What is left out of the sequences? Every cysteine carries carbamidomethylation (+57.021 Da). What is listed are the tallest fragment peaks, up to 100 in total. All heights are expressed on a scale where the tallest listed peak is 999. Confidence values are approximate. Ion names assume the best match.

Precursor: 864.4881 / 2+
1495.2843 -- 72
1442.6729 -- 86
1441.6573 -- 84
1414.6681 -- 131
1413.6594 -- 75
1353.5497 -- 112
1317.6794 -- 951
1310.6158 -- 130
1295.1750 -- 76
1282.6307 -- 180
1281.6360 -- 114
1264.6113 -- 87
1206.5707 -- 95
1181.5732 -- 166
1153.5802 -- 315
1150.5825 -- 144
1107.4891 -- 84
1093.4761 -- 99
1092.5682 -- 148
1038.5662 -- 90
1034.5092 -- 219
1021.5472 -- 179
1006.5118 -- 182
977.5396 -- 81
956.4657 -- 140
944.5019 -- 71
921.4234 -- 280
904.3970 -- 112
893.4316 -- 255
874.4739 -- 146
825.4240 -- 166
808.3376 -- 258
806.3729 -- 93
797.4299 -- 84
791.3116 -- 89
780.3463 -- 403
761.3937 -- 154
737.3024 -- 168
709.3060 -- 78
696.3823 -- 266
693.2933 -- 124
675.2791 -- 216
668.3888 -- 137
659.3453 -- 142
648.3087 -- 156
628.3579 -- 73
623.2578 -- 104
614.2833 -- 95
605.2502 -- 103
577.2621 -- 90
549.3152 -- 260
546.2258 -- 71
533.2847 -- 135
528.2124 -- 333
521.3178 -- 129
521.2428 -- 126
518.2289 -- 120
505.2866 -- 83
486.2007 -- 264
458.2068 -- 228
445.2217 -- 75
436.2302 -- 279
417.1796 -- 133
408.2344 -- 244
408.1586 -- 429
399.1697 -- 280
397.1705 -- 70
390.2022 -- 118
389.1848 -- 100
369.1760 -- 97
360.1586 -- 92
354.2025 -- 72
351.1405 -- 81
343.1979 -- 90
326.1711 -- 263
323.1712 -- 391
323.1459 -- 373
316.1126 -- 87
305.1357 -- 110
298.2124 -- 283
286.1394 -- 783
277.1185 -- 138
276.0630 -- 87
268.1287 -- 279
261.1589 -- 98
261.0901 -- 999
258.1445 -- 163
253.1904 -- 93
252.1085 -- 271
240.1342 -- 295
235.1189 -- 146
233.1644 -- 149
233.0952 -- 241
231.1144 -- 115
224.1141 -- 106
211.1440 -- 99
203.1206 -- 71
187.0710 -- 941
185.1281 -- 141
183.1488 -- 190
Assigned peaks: 185.1281 b2, 298.2124 b3, 659.3453 y12^2, 977.5396 y9, 1092.5682 y10, 1317.6794 y12
Rank 1: LAIIPQDAALFEGTIR (90%)
Elemental formula: C79H130N20O23 | Mass error: -0.1 ppm | Bond coverage: 5 of 15 | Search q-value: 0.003 | Source protein: Putative resistance protein (CTHT_0025910, G0S691) | Organism: Chaetomium thermophilum | Measured neutral mass: 1726.962 Da

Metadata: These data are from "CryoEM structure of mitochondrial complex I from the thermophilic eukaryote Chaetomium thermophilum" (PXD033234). Source species: Thermochaetoides thermophila. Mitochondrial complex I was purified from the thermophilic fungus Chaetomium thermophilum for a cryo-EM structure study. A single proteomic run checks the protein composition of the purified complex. Sample conditions: material: purified mitochondrial complex I. Peptides were produced with trypsin as the protease. Fragmentation: HCD; instrument: Orbitrap Fusion Lumos.